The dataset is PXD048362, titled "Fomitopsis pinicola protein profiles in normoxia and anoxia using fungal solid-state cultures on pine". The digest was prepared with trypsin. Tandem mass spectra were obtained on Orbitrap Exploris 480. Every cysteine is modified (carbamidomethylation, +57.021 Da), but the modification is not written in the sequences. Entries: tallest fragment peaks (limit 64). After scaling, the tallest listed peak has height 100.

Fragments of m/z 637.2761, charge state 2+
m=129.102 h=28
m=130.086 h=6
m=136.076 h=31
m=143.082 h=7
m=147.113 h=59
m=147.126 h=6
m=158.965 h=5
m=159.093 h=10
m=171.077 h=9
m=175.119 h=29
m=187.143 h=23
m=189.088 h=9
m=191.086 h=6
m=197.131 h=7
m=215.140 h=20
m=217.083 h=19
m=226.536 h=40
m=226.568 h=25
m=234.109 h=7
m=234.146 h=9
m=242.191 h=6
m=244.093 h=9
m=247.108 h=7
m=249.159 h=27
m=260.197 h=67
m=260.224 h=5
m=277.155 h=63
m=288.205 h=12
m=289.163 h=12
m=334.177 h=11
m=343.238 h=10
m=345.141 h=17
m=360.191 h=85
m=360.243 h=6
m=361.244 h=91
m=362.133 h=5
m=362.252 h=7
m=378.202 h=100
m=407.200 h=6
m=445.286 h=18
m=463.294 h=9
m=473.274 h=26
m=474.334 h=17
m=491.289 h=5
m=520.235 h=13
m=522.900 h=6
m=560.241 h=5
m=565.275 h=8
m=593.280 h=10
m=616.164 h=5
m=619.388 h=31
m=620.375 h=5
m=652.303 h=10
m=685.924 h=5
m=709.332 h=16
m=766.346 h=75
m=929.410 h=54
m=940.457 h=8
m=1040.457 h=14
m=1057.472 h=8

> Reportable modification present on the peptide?
No, none to report.

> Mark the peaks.
766.35  y7
929.41  y8
136.08  imm. Y
175.12  y1
217.08  b2
345.14  b3
709.33  y6
1040.46  y9-NH3
520.24  y9-H2O++
289.16  y2
652.30  y5
189.09  a2
1057.47  y9
565.28  y4

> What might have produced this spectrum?
TDQYGGSFENR
Probability correct: 0.99

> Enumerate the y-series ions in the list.
y1, y2, y4, y5, y6, y7, y8 and y9.

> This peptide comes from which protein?
NADH:flavin oxidoreductase/NADH oxidase N-terminal domain-containing protein (FOMPIDRAFT_43421, S8EJL0, Fomitopsis schrenkii), residues 229 to 239.

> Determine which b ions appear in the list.
b2 and b3.